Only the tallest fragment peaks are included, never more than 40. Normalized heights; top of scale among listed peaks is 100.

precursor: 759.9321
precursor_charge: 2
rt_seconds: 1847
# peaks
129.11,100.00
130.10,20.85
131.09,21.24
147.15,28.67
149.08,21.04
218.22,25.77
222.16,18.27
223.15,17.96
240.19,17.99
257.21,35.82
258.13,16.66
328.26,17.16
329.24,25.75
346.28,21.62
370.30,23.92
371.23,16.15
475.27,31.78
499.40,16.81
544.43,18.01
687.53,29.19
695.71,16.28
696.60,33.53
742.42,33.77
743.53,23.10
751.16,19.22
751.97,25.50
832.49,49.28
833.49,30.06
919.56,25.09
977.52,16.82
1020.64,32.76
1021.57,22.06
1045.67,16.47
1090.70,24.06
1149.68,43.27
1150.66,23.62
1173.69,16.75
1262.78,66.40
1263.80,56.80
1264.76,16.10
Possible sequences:
  KKLETSPFIEQAK (confidence 99%)
Elemental formula: C69H115N17O21; Precursor error: +2.8 ppm; Cleavages seen: 9 of 12; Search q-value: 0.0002; Protein's organism: Trypanosoma brucei; Neutral mass: 1517.850 Da
Peaks accounted for: 129.11 is y1-H2O, 147.15 is y1, 218.22 is y2, 240.19 is b2-NH3, 257.21 is b2, 328.26 is y3-H2O, 329.24 is y3-NH3, 346.28 is y3, 370.30 is b3, 475.27 is y4, 499.40 is b4, 687.53 is b6, 751.16 is precursor-H2O++, 832.49 is y7, 833.49 is y7 isotope, 919.56 is y8, 1020.64 is y9, 1021.57 is y9 isotope, 1149.68 is y10, 1150.66 is y10 isotope, 1173.69 is b10, 1262.78 is y11, 1263.80 is y11 isotope

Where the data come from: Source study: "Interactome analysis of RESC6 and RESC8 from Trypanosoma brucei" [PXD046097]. This sample is of Trypanosoma brucei origin. Experimental condition: strain: procyclic form 29-13; material: mitochondrial extract; extract: streptavidin pulldown of biotinylated proteins; genotype: RESC8-TurboID, RESC14 RNAi. The enzyme used for digestion was trypsin. Instrument used: Orbitrap Fusion Lumos. Fragmentation used: HCD. Low-resolution MS/MS; allow 0.5 m/z on fragment masses.